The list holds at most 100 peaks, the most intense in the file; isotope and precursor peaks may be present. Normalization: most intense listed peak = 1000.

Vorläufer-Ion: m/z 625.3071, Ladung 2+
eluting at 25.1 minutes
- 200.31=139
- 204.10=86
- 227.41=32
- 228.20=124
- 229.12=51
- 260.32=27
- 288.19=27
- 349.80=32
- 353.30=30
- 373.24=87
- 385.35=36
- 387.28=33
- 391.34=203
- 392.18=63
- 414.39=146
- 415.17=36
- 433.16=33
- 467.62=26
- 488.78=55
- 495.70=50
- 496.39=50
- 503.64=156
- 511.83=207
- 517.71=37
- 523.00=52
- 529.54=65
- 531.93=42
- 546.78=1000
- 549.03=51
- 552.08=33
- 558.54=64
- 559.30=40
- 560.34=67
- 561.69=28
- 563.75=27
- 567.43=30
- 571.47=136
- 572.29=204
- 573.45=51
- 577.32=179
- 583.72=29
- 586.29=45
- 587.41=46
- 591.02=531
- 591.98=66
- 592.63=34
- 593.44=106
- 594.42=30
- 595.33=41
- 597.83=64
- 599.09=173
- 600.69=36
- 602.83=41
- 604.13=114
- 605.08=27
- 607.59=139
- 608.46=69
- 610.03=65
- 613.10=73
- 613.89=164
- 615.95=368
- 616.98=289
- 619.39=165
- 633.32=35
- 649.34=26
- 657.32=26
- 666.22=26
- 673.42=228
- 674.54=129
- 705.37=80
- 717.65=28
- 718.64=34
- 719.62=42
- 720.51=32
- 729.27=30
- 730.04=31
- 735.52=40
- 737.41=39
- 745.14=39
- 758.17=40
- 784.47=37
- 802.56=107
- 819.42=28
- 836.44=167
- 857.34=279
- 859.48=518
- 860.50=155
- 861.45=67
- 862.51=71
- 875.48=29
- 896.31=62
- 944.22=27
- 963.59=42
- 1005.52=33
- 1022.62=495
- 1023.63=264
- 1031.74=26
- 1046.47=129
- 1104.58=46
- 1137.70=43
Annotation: 204.10 (y2), 414.39 (y4), 673.42 (y7), 802.56 (y8), 859.48 (y9), 1022.62 (y10), 511.83 (y10²⁺), 228.20 (b2), 391.34 (b3), 577.32 (b5), 836.44 (b8), 1046.47 (b10), 784.47 (y8-H2O), 1005.52 (y10-NH3), 373.24 (b3-H2O), 560.34 (b5-NH3), 819.42 (b8-NH3), 200.31 (a2), 615.95 (parent-H2O²⁺), 392.18 (b3 isotope), 674.54 (y7 isotope), 860.50 (y9 isotope), 1023.63 (y10 isotope)
Candidate sequences:
1) NLYGEGSDPIGK	near certain
Share of listed intensity explained: 39%
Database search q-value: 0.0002
Precursor neutral mass: 1248.600 Da

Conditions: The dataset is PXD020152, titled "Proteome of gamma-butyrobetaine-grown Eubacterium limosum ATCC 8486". The sample analysed here came from Eubacterium limosum. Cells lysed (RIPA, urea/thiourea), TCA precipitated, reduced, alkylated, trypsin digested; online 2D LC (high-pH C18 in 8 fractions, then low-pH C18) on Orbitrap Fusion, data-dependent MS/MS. Recorded for this sample: strain: ATCC 8486; genome: CP019962.1; material: cells; treatment: gamma-butyrobetaine as growth substrate; dose: 50 mM; medium: defined anaerobic low salt medium. The proteins were cleaved with trypsin. Instrument = Orbitrap Fusion. Fragment masses are of low resolution, good to about 0.5 m/z.